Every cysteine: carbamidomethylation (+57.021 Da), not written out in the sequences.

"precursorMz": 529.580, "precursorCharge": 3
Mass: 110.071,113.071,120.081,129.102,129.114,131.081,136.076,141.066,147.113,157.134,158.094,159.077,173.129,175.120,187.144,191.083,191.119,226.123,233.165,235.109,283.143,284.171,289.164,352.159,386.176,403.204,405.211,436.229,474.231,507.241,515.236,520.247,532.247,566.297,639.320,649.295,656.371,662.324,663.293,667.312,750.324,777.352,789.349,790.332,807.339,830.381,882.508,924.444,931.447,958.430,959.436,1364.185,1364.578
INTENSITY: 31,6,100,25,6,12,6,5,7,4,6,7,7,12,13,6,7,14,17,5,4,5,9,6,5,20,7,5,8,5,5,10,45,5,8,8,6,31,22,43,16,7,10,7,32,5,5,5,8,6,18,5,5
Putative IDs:
  KFEDFLGSMENNR, probability 0.99
Mods: none
Formula: C68H103N19O23S
Calculated monoisotopic mass: 1585.7195 Da
Intensity explained: 52%
Bonds covered: 10 of 12
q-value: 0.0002
Protein's organism: Homo sapiens
Measured neutral mass: 1585.718 Da
Order not shown by the fragments: K1-E3
Peak assignments:
mz,ion
120.081,immonium F
129.114,immonium R
158.094,y1-NH3
175.120,y1
289.164,y2
386.176,y3-NH3
403.204,y3
405.211,b3
520.247,b4
532.247,y4
639.320,a5
649.295,b5-H2O
663.293,y5
667.312,b5
750.324,y6
807.339,y7
924.444,b8

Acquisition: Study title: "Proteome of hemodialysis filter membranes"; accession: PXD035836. The biological material was derived from Homo sapiens. Experimental condition: material: hemodialysis membrane eluate; clinical group: end stage renal disease; treatment: hemodialysis; extract: chaotropic buffer elution; time: day 9; method: Orbitrap Exploris 480 with FAIMS. Protease used: trypsin. Fragmentation method: HCD.